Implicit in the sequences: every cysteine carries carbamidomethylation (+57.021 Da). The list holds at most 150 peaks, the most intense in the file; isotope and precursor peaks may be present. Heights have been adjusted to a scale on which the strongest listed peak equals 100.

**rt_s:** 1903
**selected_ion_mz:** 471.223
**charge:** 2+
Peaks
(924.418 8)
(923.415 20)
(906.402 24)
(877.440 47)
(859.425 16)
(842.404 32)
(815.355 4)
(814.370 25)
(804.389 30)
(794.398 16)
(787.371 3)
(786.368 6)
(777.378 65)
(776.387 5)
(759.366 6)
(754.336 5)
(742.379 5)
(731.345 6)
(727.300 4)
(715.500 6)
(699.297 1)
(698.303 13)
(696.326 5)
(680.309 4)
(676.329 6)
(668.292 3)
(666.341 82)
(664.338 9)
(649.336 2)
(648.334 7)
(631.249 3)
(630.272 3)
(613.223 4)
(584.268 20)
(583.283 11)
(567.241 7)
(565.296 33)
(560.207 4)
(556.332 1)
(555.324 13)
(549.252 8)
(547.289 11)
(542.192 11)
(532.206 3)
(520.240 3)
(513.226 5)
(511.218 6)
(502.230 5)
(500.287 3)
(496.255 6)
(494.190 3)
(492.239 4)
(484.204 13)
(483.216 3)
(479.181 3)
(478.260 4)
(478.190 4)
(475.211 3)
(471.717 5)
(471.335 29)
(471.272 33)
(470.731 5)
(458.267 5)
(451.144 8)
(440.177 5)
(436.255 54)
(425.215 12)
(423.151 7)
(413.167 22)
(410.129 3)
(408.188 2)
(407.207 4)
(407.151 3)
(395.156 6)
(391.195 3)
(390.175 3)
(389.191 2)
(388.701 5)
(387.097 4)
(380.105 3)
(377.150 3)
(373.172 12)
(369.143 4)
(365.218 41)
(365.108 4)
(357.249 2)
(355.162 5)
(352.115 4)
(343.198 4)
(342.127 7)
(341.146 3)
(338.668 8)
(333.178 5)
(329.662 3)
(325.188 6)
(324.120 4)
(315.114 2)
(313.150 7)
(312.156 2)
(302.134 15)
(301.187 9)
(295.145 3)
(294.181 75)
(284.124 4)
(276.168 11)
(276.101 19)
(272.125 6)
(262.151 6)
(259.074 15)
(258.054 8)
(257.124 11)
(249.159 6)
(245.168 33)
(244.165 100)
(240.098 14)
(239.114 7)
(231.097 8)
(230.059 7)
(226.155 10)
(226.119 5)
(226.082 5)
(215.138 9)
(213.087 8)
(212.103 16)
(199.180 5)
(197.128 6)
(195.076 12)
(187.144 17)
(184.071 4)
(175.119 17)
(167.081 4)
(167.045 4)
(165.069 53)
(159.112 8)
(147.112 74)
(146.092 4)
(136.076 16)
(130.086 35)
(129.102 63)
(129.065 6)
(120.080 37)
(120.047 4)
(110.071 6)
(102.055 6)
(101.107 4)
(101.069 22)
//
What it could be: {"M(ox)QTEAAFK": "firm, 99%"}
Modified residues: oxidation on M1
Formula: C40H64N10O14S
Calculated mass: 940.4324 Da
Measured neutral mass: 940.431 Da
Peak identities: 101.107 = Imm-K, 102.055 = Imm-E, 120.047 = a1, 120.080 = Imm-F, 129.102 = y1-H2O, 130.086 = y1-NH3, 147.112 = y1, 212.103 = b2-CH4SO, 259.074 = b2-NH3, 272.125 = internal EAA, 276.101 = b2, 276.168 = y2-H2O, 284.124 = internal TEA-H2O, 294.181 = y2, 302.134 = internal TEA, 313.150 = b3-CH4SO, 365.218 = y3, 373.172 = internal TEAA, 377.150 = b3, 388.701 = y7-H2O^2+, 389.191 = y7-NH3^2+, 436.255 = y4, 513.226 = b5-CH4SO, 547.289 = y5-H2O, 560.207 = b5-NH3, 565.296 = y5, 584.268 = b6-CH4SO, 648.334 = y6-H2O, 649.336 = y6-H2O isotope, 666.341 = y6, 776.387 = y7-H2O, 777.378 = y7-NH3, 794.398 = y7

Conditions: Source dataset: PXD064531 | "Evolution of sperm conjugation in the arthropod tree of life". Experimental condition: organism: Cuerna striata; material: spermatostyles (pooled from several males); extract: SDS-PAGE gel slice, in-gel tryptic digest; fraction: gel slice 2. The proteins were cleaved with trypsin. The instrument was Orbitrap Fusion Lumos.